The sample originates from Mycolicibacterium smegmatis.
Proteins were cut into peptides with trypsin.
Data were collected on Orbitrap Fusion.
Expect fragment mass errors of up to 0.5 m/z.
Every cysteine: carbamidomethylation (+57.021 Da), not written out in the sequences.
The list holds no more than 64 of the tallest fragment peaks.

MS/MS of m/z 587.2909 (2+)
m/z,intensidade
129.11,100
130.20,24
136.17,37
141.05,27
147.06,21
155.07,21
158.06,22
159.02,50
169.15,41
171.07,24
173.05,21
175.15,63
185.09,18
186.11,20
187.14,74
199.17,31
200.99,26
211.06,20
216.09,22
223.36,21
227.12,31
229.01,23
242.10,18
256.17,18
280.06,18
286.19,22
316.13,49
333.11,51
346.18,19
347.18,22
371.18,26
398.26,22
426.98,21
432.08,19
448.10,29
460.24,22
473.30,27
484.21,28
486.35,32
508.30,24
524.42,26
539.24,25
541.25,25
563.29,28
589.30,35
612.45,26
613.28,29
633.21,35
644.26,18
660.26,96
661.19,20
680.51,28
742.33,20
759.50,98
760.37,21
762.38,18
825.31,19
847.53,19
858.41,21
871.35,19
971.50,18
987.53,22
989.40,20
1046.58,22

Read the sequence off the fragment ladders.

The precursor at m/z 587.2909 with charge 2+ has a neutral mass of 1172.567 Da.

Stepping through the y ions from the C-terminus, beginning from water plus a proton (19.018):
y1 175.15: +156.13 = R
y3 347.18: +172.03 = a mass that would fit A + T, or D + G
y4 460.24: +113.06 = L/I
y5 589.30: +129.06 = E
y6 660.26: +70.96 = A
y7 759.50: +99.24 = V
y8 858.41: +98.91 = V
y9 987.53: +129.12 = E
Gap from the last y ion to MH+: 186.04 = a mass that would fit W, or A + D, or E + G, or S + V

b series, N-terminal residue first, counted from a proton (1.007):
b? 187.14: +186.13 = a mass that would fit W, or A + D, or E + G, or S + V
b? 316.13: +128.99 = E

Together the steps give (186.13 Da)EVVAEL(172.03 Da)R, with each open stretch written as its mass. L is written for L/I.

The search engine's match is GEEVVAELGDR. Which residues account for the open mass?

The gap of 186.13 is GE, calculated 186.064.
The gap of 172.03 is GD, calculated 172.048.
The whole peptide comes to 1172.567 Da, against 1172.567 measured.

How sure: almost certain
Peaks accounted for:
159.02  a2+
169.15  b2-H2O+
175.15  y1+
187.14  b2+
316.13  b3+
347.18  y3+
460.24  y4+
589.30  y5+
660.26  y6+
661.19  y6+ iso1
759.50  y7+
760.37  y7+ iso1
858.41  y8+
971.50  a10+
987.53  y9+